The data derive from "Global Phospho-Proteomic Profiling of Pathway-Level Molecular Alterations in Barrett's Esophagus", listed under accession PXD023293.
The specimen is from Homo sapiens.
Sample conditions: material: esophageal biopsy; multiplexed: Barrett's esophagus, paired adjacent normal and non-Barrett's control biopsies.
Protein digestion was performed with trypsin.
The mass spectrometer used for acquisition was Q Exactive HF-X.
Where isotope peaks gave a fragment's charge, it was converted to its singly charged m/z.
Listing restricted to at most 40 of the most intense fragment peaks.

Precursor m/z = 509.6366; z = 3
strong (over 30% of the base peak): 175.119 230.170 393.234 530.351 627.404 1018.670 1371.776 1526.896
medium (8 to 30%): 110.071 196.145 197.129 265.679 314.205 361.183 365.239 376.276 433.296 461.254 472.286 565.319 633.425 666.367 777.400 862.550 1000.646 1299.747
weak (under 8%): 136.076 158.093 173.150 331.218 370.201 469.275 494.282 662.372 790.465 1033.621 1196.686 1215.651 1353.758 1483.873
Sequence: [+229.1629]-TYATIDK[+229.1629]TR [90%]
Modifications: a TMT 6/10/11-plex tag on the N-terminus and a TMT 6/10/11-plex tag on K7
Monoisotopic mass: 1525.8870 Da
Error: +0.6 ppm
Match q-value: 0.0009
Organism: Homo sapiens
Neutral mass: 1525.888 Da
Residues the ladder does not order: I5-D6, K7-T8
Peak identities: 175.119 y_1, 633.425 y_3, 1033.621 y_7, 1196.686 y_8, 331.218 b_1, 494.282 b_2, 565.319 b_3, 666.367 b_4, 158.093 y_1-NH3, 1526.896 prec, 136.076 imm. Y, 230.170 cleaved tag